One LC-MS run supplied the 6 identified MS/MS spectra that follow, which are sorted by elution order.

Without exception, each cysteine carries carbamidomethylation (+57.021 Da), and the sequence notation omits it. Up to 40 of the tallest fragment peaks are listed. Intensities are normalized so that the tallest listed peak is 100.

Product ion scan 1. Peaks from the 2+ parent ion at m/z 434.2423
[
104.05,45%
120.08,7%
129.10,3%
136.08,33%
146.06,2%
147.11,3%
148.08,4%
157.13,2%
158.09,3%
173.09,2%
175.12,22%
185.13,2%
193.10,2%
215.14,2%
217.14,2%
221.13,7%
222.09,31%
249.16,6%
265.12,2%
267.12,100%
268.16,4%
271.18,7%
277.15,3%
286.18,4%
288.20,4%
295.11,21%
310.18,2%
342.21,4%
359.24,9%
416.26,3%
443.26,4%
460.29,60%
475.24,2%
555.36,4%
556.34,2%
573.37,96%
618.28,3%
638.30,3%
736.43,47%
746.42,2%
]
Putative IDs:
1. MYITAIR, probability 0.99
Elemental formula: C39H66N10O10S
Source protein: Uncharacterized protein LOC116296688 (LOC116296688, A0A6P8HZ90)
Stretches of unproven order: none
Labelled peaks: {"imm(M)": 104.05, "imm(Y)": 136.08, "int. AI-CO": 157.13, "y1-NH3": 158.09, "int. TA": 173.09, "y1": 175.12, "int. AI": 185.13, "int. IT": 215.14, "int. YI-CO": 249.16, "a2": 267.12, "int. ITA-H2O": 268.16, "y2-NH3": 271.18, "int. YI": 277.15, "int. ITA": 286.18, "y2": 288.20, "b2": 295.11, "y3-NH3": 342.21, "y3": 359.24, "y4-NH3": 443.26, "y4": 460.29, "y5-H2O": 555.36, "y5-NH3": 556.34, "y5": 573.37, "y6": 736.43}

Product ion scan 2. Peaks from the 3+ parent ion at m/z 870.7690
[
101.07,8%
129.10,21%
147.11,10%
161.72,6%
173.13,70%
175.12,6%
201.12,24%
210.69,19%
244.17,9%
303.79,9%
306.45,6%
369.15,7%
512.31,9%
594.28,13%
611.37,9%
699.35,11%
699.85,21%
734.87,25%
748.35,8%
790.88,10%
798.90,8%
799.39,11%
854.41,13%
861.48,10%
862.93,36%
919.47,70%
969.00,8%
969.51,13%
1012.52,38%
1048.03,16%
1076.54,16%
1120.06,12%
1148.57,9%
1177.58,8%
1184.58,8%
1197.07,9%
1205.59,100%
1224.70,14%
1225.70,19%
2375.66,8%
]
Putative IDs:
1. TVGGGSGASVLQQAPLPVAGDRECQR, probability 0.90
Elemental formula: C107H180N36O38S
Source protein: Chymotrypsinogen B-like (LOC116307993, A0A6P8J8U4)
Stretches of unproven order: T1-V2, P15-L16, P17-D21, R22-Q25
Labelled peaks: {"imm(Q)": 101.07, "a2": 173.13, "y1": 175.12, "b2": 201.12, "y10++": 594.28, "y12++": 699.35, "y13++": 734.87, "y5": 748.35, "y14++": 798.90, "y14++ M+1": 799.39, "y15-NH3++": 854.41, "y15++": 862.93, "y16++": 919.47, "y17++": 969.00, "y17++ M+1": 969.51, "y18++": 1012.52, "y19++": 1048.03, "y20++": 1076.54, "y21++": 1120.06, "y22++": 1148.57, "y24-NH3++": 1197.07, "y24++": 1205.59}

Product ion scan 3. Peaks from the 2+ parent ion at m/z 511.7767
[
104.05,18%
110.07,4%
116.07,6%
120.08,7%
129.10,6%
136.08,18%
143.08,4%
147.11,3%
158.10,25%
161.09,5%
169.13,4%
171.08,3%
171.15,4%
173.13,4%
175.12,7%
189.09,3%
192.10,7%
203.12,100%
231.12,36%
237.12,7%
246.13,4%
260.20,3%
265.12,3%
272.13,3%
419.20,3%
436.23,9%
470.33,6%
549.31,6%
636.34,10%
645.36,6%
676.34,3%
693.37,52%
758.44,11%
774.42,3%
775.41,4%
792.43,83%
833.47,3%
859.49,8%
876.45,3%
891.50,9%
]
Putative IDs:
1. MVVGSLFNR, probability 0.99
Elemental formula: C45H75N13O12S
Source protein: Testin-like isoform X1 (LOC116301239, A0A6P8IH80)
Stretches of unproven order: F7-N8
Labelled peaks: {"imm(M)": 104.05, "imm(F)": 120.08, "y1": 175.12, "a2": 203.12, "b2": 231.12, "y2-NH3": 272.13, "y3-NH3": 419.20, "y3": 436.23, "y4": 549.31, "y5": 636.34, "y6-NH3": 676.34, "y6": 693.37, "y7-H2O": 774.42, "y7-NH3": 775.41, "y7": 792.43, "y8": 891.50}

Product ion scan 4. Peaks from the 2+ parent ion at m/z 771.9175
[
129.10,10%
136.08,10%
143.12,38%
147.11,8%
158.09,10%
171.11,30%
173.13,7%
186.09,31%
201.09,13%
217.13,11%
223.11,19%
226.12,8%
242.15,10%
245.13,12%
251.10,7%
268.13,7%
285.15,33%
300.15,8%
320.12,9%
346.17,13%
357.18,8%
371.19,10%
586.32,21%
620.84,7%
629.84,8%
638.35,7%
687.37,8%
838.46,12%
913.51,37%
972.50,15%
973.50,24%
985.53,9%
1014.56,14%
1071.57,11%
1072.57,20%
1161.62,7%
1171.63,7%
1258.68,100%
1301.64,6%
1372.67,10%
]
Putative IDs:
1. NAVPFTPTQVEAIR, probability 0.90
Elemental formula: C69H111N19O21
Stretches of unproven order: N1-A2, P7-R14
Labelled peaks: {"int. AV-CO": 143.12, "a2": 158.09, "int. AV": 171.11, "b2": 186.09, "int. EA": 201.09, "int. PF-CO": 217.13, "int. PF": 245.13, "b3-NH3": 268.13, "b3": 285.15, "int. TPT": 300.15, "int. PFT": 346.17, "int. QVE": 357.18, "y11-H2O++": 620.84, "y11++": 629.84, "y8": 913.51, "y9": 1014.56, "y10": 1161.62, "y11": 1258.68}

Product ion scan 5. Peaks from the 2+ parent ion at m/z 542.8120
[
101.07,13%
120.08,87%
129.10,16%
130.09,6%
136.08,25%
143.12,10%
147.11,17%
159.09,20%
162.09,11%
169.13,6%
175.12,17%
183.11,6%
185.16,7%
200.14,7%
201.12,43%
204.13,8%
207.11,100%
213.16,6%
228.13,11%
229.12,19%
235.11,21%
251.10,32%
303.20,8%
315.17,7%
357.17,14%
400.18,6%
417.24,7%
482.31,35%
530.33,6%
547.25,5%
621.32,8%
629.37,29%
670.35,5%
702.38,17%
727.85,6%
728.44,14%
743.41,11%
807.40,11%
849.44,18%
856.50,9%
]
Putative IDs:
1. DIQVFPPLR, probability 0.99
Elemental formula: C51H81N13O13
Source protein: Nuclear pore membrane glycoprotein 210-like (LOC116290837, A0A6P8HDP3)
Stretches of unproven order: D1-I2, P6-L8
Labelled peaks: {"imm(Q)": 101.07, "imm(F)": 120.08, "y1": 175.12, "a2": 201.12, "b2": 229.12, "b3": 357.17, "y4": 482.31, "y5": 629.37, "y6": 728.44, "y7": 856.50}

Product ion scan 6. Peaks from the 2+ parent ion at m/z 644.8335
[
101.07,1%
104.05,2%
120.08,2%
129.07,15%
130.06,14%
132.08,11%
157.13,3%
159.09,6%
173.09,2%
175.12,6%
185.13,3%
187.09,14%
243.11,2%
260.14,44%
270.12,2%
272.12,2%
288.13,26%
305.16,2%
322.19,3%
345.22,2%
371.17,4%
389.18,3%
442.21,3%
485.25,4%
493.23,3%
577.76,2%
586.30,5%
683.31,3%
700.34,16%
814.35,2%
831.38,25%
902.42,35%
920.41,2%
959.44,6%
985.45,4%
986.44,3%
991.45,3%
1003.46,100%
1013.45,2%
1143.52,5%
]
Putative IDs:
1. AIIAEMEADGLR, probability 0.90
Elemental formula: C54H93N15O19S
Source protein: Tropomyosin-1-like (LOC116307355, A0A6P8J928)
Stretches of unproven order: A1-I2, E5-D9, G10-L11
Labelled peaks: {"imm(M)": 104.05, "a2": 157.13, "y1": 175.12, "b2": 185.13, "y3": 345.22, "y8": 920.41, "y9": 991.45}
Another precursor seems to contribute: TWTAMNTYFR (2+), giving b2 288.13, y2 322.19, b3 389.18, y3 485.25, y4 586.30, y5 700.34, y6 831.38, y7 902.42, y8 1003.46

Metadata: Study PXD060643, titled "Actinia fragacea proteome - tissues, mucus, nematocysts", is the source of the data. The sample comes from Actinia fragacea. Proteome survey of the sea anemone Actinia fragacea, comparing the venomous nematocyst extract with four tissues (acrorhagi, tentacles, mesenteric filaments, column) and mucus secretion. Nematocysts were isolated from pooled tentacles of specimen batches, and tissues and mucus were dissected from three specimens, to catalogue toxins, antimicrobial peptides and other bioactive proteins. The protease here was trypsin. Run on Q Exactive HF.